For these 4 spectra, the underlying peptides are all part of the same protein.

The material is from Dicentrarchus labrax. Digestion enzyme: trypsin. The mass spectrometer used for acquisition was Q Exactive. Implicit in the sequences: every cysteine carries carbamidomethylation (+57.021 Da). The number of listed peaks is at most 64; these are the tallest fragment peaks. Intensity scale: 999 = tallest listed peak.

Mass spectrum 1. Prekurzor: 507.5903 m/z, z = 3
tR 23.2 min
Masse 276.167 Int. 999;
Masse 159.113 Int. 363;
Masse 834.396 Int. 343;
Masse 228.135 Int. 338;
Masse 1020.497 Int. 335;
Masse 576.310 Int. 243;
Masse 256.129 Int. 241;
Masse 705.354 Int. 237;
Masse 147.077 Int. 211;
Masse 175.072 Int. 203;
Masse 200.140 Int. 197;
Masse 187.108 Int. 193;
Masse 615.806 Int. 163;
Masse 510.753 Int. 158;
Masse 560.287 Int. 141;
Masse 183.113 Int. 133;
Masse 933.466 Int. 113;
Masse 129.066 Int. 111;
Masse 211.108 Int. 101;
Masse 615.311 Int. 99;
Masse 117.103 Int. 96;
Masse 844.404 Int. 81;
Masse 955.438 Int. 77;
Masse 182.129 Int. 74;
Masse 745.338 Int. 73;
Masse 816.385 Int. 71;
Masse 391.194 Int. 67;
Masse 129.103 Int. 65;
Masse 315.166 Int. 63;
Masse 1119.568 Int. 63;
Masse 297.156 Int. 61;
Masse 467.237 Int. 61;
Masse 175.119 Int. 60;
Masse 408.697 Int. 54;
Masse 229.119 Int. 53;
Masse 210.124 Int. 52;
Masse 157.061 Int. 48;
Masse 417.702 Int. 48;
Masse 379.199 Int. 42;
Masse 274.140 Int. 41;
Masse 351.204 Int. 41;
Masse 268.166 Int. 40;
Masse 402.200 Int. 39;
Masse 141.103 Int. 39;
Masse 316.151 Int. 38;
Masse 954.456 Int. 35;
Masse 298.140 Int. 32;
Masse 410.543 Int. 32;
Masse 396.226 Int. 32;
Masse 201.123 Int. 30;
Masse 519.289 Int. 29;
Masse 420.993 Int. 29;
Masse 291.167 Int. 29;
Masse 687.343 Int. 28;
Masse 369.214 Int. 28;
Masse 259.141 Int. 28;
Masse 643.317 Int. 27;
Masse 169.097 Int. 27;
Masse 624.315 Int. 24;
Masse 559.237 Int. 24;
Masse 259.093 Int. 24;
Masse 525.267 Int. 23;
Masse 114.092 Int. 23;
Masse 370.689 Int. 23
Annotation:
  175.119 y1
  276.167 y2
  391.194 y3
  519.289 y4
  576.310 y5
  705.354 y6
  834.396 y7
  417.702 y7 2+
  933.466 y8
  467.237 y8 2+
  1020.497 y9
  510.753 y9 2+
  1119.568 y10
  560.287 y10 2+
  624.315 y11 2+
  175.072 b2
  274.140 b3
  402.200 b4
  259.141 y2-NH3
  687.343 y6-H2O
  816.385 y7-H2O
  408.697 y7-H2O 2+
  615.311 y11-H2O 2+
  615.806 y11-NH3 2+
  157.061 b2-H2O
  256.129 b3-H2O
  147.077 a2
  159.113 internal SV-CO
  169.097 internal SV-H2O
  187.108 internal SV
  200.140 internal VQ-CO
  201.123 internal VE-CO
  211.108 internal VE-H2O
  228.135 internal VQ
  229.119 internal VE
  259.093 internal EE
  297.156 internal SVQ-H2O
  298.140 internal SVE-H2O
  315.166 internal SVQ
  316.151 internal SVE
Leading candidate: SSVQVSVEEGKDTR [firm, 99%]

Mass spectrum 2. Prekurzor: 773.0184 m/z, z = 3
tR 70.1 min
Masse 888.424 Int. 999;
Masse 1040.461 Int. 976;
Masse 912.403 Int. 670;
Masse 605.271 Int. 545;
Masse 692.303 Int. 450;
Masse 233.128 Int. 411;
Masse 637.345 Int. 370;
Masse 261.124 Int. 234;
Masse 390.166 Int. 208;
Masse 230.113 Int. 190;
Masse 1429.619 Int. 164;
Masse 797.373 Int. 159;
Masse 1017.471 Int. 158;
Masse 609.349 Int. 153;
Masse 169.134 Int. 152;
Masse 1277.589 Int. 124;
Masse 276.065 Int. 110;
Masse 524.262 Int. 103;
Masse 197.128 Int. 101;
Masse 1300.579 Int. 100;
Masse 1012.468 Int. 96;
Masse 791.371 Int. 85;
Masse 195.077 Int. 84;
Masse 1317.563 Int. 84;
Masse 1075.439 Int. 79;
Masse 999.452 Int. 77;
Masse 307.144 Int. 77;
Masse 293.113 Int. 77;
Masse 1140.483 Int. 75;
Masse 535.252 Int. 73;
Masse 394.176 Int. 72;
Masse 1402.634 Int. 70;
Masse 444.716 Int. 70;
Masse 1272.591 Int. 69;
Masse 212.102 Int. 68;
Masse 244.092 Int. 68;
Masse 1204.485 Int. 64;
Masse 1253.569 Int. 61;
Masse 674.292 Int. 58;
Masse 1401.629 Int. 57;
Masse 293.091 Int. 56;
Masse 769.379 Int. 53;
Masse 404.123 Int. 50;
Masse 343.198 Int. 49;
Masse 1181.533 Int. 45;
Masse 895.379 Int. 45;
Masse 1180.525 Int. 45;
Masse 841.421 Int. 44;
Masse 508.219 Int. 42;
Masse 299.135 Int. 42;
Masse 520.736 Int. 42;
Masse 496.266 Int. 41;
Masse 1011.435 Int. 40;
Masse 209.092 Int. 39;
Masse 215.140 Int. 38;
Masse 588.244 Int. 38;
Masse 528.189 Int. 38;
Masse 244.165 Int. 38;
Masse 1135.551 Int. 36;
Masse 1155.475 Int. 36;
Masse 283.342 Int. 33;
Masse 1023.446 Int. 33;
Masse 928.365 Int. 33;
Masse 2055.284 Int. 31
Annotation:
  307.144 y2
  394.176 y3
  508.219 y4
  605.271 y5
  692.303 y6
  791.371 y7
  888.424 y8
  444.716 y8 2+
  1017.471 y9
  1180.525 y10
  1277.589 y11
  524.262 b4
  637.345 b5
  797.373 b6
  912.403 b7
  1040.461 b8
  520.736 b8 2+
  1300.579 b10
  1429.619 b11
  588.244 y5-NH3
  674.292 y6-H2O
  999.452 y9-H2O
  895.379 b7-NH3
  496.266 a4
  609.349 a5
  769.379 a6
  1012.468 a8
  1272.591 a10
  1401.629 a11
  169.134 internal PV-CO
  197.128 internal PV
  212.102 internal PN
  233.128 internal PY-CO
  244.092 internal DQ
  261.124 internal PY
  276.065 internal CD
  293.113 internal YE
  299.135 internal SPN
  390.166 internal PYE
  404.123 internal CDQ
  1181.533 y10 isotope
  1402.634 a11 isotope
Leading candidate: RGFYICDQPYEPVSPNSCK [firm, 99%]

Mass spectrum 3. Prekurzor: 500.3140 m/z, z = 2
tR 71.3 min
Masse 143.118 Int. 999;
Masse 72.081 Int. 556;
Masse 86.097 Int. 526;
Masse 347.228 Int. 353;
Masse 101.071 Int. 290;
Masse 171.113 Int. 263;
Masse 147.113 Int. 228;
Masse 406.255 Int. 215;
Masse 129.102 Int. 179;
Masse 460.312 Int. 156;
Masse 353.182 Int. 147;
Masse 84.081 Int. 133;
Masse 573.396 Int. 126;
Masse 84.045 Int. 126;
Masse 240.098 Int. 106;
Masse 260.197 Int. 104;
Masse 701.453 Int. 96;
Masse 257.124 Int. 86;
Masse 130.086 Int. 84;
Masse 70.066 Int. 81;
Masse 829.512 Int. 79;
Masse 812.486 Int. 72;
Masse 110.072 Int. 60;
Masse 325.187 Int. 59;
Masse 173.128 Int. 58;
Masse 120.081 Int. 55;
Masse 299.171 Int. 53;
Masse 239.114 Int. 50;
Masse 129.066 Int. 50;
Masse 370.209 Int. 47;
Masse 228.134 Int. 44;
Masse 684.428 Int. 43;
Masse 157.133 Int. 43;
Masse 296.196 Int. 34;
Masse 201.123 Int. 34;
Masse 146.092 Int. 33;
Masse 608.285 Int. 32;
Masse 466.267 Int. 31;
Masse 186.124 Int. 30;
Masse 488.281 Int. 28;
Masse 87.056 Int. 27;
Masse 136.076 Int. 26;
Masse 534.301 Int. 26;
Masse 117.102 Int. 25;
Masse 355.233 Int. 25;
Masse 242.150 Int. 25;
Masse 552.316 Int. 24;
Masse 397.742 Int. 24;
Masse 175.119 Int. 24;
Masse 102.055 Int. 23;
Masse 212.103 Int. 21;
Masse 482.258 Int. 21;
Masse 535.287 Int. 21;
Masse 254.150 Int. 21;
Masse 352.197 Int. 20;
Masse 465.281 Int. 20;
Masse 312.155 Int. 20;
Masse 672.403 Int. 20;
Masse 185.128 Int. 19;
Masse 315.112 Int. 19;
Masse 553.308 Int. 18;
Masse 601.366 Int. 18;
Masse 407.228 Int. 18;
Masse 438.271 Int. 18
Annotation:
  147.113 y1
  260.197 y2
  347.228 y3
  460.312 y4
  573.396 y5
  701.453 y6
  829.512 y7
  171.113 b2
  299.171 b3
  129.102 y1-H2O
  130.086 y1-NH3
  684.428 y6-NH3
  812.486 y7-NH3
  406.255 y7-H2O 2+
  143.118 a2
  173.128 internal LS-CO
  201.123 internal LS
  228.134 internal VQ
  242.150 internal QL
  257.124 internal QQ
  355.233 internal QLL
  370.209 internal QQL
  72.081 imm. V
  84.045 imm. Q-NH3
  84.081 imm. K-NH3
  86.097 imm. L/I
  101.071 imm. Q
Leading candidate: AVQQLLSLK [firm, 99%]

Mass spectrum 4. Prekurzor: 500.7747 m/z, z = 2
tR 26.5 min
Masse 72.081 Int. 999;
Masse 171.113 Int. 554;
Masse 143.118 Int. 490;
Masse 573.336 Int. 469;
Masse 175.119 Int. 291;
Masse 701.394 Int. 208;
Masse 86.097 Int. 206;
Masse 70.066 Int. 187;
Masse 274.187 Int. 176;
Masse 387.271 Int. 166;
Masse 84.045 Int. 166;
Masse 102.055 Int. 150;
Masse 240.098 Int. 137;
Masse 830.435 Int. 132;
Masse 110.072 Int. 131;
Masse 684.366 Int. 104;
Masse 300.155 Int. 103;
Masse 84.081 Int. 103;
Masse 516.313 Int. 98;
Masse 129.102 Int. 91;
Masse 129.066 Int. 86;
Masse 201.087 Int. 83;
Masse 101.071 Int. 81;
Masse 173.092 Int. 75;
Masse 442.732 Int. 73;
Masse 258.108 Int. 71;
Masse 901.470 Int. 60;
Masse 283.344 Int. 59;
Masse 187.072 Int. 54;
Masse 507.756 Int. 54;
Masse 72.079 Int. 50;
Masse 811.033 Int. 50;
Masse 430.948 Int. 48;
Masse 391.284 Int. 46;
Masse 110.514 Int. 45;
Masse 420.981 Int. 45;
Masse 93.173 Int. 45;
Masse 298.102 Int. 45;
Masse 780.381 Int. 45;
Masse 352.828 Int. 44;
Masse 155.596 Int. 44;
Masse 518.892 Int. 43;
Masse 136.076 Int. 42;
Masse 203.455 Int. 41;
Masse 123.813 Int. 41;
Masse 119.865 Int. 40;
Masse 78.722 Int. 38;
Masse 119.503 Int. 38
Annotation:
  175.119 y1
  274.187 y2
  387.271 y3
  516.313 y4
  573.336 y5
  701.394 y6
  830.435 y7
  901.470 y8
  171.113 b2
  300.155 b3
  684.366 y6-NH3
  143.118 a2
  173.092 internal AE-CO
  187.072 internal GE
  201.087 internal AE
  240.098 internal EQ-H2O
  258.108 internal EQ
  72.081 imm. V
  84.045 imm. E-H2O
  86.097 imm. L/I
  101.071 imm. Q
  102.055 imm. E
Leading candidate: VAEQGELVR [firm, 99%]

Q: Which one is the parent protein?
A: Bifunctional glutamate/proline--tRNA ligase (eprs1, A0A8C4NRT5).